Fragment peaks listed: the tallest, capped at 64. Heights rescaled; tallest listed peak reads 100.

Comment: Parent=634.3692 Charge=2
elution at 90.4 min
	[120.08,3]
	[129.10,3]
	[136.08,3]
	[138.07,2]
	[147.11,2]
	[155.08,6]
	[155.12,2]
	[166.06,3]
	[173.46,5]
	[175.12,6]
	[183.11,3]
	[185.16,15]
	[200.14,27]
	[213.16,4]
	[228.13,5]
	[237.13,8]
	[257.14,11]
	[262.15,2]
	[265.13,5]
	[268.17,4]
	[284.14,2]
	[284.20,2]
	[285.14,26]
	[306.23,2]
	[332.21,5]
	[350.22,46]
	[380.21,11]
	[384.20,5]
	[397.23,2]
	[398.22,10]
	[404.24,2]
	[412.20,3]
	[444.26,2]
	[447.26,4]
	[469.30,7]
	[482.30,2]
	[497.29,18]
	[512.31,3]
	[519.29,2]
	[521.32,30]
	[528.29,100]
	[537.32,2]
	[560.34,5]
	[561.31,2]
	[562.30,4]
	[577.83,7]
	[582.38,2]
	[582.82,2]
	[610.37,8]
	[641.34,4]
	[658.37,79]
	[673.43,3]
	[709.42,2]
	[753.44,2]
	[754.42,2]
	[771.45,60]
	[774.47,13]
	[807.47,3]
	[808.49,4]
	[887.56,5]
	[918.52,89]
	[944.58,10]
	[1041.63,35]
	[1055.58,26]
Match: IVHFLPWISR
Probability: 99%
Other contenders: none in contention
PTMs: none; Formula: C63H94N16O12; Monoisotopic mass: 1266.7237 Da; Precursor mass error: +0.1 ppm; Backbone bonds with an ion: 9 of 9; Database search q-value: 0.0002; Species: Mus musculus
Peak labels: 120.08 = Imm-F, 175.12 = y1, 185.16 = a2, 213.16 = b2, 237.13 = VH internal, 257.14 = HF-CO internal, 262.15 = y2, 284.14 = PW internal, 285.14 = HF internal, 332.21 = b3-H2O, 350.22 = b3, 384.20 = VHF internal, 397.23 = LPW internal, 398.22 = HFL internal, 447.26 = b7++, 469.30 = a4, 497.29 = b4, 519.29 = y8-H2O++, 528.29 = y8++, 561.31 = y4, 577.83 = y9++, 582.38 = a5, 610.37 = b5, 641.34 = y5-NH3, 658.37 = y5, 753.44 = y6-H2O, 754.42 = y6-NH3, 771.45 = y6, 918.52 = y7, 1055.58 = y8
Looks chimeric with: NIPGITLLNVSK, 2+, precursor 634.88. Ions: 147.11 = y1, 228.13 = b2, 560.34 = y5, 673.43 = y6, 709.42 = b7, 774.47 = y7, 887.56 = y8, 944.58 = y9, 1041.63 = y10

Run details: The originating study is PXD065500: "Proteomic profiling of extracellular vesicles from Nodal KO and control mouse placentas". Sample organism: Mus musculus. Extracellular vesicles were isolated from embryonic day 10.5 placentas of control mice and mice with a uterine-specific Nodal knockout. Proteomes of the vesicles were compared to see whether they reflect impaired placentation and midgestational pregnancy complications. Sample conditions: material: placental extracellular vesicles; time: embryonic day 10.5; extract: size exclusion chromatography EVs, gel band. Digestion was done with trypsin. For these measurements the instrument was Orbitrap Fusion.